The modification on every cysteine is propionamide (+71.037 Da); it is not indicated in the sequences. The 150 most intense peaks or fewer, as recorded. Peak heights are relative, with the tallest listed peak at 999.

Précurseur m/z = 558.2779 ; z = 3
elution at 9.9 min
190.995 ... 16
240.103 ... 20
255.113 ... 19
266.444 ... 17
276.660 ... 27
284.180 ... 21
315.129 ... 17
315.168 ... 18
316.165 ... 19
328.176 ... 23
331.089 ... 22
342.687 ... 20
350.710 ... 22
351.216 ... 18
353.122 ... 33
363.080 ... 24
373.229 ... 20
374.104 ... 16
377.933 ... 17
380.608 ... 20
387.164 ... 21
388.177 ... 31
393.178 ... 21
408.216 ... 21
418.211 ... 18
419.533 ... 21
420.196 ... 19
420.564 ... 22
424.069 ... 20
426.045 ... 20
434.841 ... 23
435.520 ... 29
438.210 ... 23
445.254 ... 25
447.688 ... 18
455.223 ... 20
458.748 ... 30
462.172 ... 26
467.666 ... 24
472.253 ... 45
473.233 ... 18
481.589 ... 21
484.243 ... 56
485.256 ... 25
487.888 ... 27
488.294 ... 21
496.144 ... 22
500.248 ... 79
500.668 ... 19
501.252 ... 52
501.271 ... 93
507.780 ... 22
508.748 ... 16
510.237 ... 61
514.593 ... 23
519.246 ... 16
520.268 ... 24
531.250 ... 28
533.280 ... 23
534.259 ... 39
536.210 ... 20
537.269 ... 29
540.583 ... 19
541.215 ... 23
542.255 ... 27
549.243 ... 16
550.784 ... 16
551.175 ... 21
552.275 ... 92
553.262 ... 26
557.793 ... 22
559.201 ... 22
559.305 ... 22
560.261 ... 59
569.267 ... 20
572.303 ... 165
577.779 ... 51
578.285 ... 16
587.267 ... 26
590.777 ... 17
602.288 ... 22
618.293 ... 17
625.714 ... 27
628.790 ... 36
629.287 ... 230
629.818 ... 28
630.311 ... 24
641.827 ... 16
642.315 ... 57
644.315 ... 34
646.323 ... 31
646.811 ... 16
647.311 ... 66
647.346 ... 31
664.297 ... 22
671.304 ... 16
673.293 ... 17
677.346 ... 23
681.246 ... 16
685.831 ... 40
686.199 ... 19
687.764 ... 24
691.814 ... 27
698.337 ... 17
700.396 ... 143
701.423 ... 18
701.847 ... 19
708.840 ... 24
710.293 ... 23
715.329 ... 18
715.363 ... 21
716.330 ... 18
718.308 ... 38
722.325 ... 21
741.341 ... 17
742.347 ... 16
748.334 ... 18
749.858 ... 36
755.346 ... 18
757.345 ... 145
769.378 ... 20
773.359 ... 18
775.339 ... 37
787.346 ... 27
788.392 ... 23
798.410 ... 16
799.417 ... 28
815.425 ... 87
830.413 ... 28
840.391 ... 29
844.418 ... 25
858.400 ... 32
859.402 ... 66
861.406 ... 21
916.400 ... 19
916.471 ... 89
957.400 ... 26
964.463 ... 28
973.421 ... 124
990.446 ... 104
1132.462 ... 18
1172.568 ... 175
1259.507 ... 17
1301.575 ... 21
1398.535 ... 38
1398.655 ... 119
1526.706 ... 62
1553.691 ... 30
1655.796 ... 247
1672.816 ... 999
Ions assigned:
- y4, 501.271
- y5, 572.303
- y6, 700.396
- y6²⁺, 350.710
- y7, 815.425
- y7²⁺, 408.216
- y8, 916.471
- y8²⁺, 458.748
- b3, 387.164
- b4, 500.248
- b5, 629.287
- b6, 757.345
- b7, 858.400
- b8, 973.421
- b10, 1172.568
- b12, 1398.655
- b13, 1526.706
- y4-NH3, 484.243
- y7-NH3, 798.410
- b2-NH3, 255.113
- b7-H2O, 840.391
- b9-H2O²⁺, 542.255
- b10-H2O²⁺, 577.779
- b13-NH3²⁺, 755.346
- a4, 472.253
- precursor-H2O³⁺, 552.275
- precursor, 1672.816
- int DKA, 315.168
- int QTDK, 473.233
- b4 M+1, 501.252
- b10-H2O²⁺ M+1, 578.285
Ranked matches:
* DRDLEQTDKAPEQK	99%
PTMs: none; Theoretical neutral mass: 1671.8064 Da; Explained intensity: 49%; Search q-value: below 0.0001; Protein match: Microtubule-associated protein 1A (MAP1A, P78559); Position in protein: 1520-1533; Species: Homo sapiens; Precursor neutral mass: 1671.812 Da

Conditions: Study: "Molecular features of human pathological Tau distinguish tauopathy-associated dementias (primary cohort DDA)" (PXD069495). The sample originates from Homo sapiens. Conditions of this sample: material: cerebral cortex; clinical group: chronic traumatic encephalopathy; extract: sarkosyl-insoluble fraction. The sample was digested using trypsin. Instrument of acquisition: timsTOF Pro.